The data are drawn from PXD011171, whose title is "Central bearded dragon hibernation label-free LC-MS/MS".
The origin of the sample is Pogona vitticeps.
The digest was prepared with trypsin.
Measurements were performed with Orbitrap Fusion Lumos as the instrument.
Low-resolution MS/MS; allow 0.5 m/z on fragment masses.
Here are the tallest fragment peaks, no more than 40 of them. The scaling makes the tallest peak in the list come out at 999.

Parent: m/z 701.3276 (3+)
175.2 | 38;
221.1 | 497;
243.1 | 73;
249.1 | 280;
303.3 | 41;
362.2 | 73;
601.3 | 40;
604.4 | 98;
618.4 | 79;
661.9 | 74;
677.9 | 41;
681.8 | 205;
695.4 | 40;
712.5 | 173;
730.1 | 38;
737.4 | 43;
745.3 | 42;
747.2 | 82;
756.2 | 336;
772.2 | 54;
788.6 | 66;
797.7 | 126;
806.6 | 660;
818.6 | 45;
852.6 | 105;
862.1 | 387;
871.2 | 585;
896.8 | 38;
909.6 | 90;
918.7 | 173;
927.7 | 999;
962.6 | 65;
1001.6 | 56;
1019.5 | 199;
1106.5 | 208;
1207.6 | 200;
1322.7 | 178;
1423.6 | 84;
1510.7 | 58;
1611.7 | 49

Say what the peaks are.
175.2 -> y1, 303.3 -> y2, 618.4 -> y4, 962.6 -> y7, 1019.5 -> y8, 1106.5 -> y9, 1207.6 -> y10, 604.4 -> y10++, 1322.7 -> y11, 661.9 -> y11++, 1423.6 -> y12, 712.5 -> y12++, 1510.7 -> y13, 756.2 -> y13++, 1611.7 -> y14, 806.6 -> y14++, 871.2 -> y15++, 927.7 -> y16++, 249.1 -> b2, 362.2 -> b3, 601.3 -> y4-NH3, 797.7 -> y14-H2O++, 862.1 -> y15-H2O++, 918.7 -> y16-H2O++, 221.1 -> a2, 695.4 -> parent-H2O+++

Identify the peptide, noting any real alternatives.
{"TFLETSTDTSGTNEWEKR": "almost certain"}

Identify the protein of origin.
Band 4.1-like protein 3 isoform X1 (EPB41L3, A0A6J0TT08), residues 782 to 799.